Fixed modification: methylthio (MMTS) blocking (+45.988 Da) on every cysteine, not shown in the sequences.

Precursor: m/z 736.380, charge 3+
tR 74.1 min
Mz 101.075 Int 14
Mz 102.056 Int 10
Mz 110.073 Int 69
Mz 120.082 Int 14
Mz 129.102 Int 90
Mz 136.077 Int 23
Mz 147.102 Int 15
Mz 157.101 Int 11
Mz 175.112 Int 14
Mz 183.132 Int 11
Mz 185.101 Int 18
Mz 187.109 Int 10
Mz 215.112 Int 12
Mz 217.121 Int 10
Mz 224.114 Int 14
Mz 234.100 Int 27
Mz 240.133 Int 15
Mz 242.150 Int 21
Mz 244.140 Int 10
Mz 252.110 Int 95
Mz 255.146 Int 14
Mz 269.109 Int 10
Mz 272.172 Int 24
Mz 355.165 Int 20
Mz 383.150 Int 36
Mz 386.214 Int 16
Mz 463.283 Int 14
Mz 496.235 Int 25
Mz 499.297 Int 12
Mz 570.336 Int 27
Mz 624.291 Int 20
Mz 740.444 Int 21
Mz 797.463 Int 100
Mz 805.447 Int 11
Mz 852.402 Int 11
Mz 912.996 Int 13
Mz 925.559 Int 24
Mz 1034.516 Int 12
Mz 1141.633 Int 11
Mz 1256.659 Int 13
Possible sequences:
1. GGHMLQIDVDSEKGGLAINPR (high, 99%)
Modifications: none
Elemental formula: C93H155N29O31S
Matched intensity: 67%
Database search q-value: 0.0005
Observed mass: 2206.118 Da
Residues the ladder does not order: G1-H3, I7-D8, S11-E12, G15-L16, P20-R21
Peak assignments: [(102.056, "imm. E"), (110.073, "imm. H"), (224.114, "a3"), (234.100, "b3-18"), (242.150, "internal LQ"), (252.110, "b3"), (255.146, "y2-17"), (269.109, "internal HM"), (272.172, "y2"), (383.150, "b4"), (386.214, "y3"), (463.283, "y9^2+"), (496.235, "b5"), (499.297, "y4"), (570.336, "y5"), (624.291, "b6"), (740.444, "y7"), (797.463, "y8"), (852.402, "b8"), (912.996, "y17^2+"), (925.559, "y9"), (1141.633, "y11"), (1256.659, "y12")]

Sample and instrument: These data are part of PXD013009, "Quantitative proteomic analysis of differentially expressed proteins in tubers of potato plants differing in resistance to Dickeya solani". The sample was sourced from Solanum tuberosum. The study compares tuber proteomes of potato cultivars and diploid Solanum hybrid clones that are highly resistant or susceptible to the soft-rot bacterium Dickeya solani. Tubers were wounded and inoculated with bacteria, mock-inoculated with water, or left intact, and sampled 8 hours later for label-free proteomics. Conditions of this sample: material: tuber tissue. Proteins were digested with trypsin. MS used: Q Exactive.